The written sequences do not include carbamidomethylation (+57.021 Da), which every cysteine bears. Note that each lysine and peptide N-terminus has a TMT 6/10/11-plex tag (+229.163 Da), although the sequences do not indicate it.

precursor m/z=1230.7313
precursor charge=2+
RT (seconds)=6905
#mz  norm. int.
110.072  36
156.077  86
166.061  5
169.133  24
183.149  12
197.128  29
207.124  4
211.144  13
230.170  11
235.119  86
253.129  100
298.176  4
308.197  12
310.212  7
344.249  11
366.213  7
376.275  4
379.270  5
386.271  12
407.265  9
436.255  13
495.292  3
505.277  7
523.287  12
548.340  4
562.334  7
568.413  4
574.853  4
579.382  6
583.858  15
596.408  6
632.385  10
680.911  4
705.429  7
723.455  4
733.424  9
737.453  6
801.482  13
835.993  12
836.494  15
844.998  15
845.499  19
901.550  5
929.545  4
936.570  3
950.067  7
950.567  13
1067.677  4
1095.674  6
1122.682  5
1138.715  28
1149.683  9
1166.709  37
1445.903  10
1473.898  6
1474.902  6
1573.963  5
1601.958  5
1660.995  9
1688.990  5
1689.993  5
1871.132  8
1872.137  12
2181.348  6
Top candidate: RPIPISTTAPPIQSPLPVIPH
P(correct): 99%
Mods: only the fixed ones
Elemental formula: C112[13C]4H191N28[15N]O29
Explained intensity: 86%
Backbone bonds with an ion: 13 of 20
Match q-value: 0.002
Organism: Mus musculus
Precursor neutral mass: 2459.448 Da
Termini: one end was not made by the enzyme
Peak labels: 156.077 (y1) | 253.129 (y2) | 366.213 (y3) | 562.334 (y5) | 386.271 (b1) | 596.408 (b3) | 1095.674 (b8) | 1166.709 (b9) | 632.385 (b10 2+) | 680.911 (b11 2+) | 1473.898 (b12) | 737.453 (b12 2+) | 1601.958 (b13) | 801.482 (b13 2+) | 1688.990 (b14) | 844.998 (b14 2+) | 950.067 (b16 2+) | 235.119 (y2-H2O) | 579.382 (b3-NH3) | 1149.683 (b9-NH3) | 835.993 (b14-H2O 2+) | 568.413 (a3) | 1067.677 (a8) | 1138.715 (a9) | 1445.903 (a12) | 1573.963 (a13) | 1660.995 (a14) | 169.133 (int PV-CO) | 183.149 (int PI-CO) | 197.128 (int PV) | 211.144 (int PI) | 298.176 (int PIS) | 308.197 (int PIP) | 310.212 (int LPV) | 407.265 (int PLPV) | 436.255 (int PPIQ) | 523.287 (int PPIQS) | 110.072 (immonium H) | 230.170 (tag ion) | 836.494 (b14-H2O 2+ 13C) | 845.499 (b14 2+ 13C) | 950.567 (b16 2+ 13C) | 1474.902 (b12 13C) | 1689.993 (b14 13C)

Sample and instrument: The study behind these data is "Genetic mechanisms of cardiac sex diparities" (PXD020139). Species sampled: Mus musculus. The sample: material: heart; mixed conditions: sexes and strains or genotypes in one TMT set; fraction: 3. Digest: trypsin. Setup: Q Exactive HF, HCD.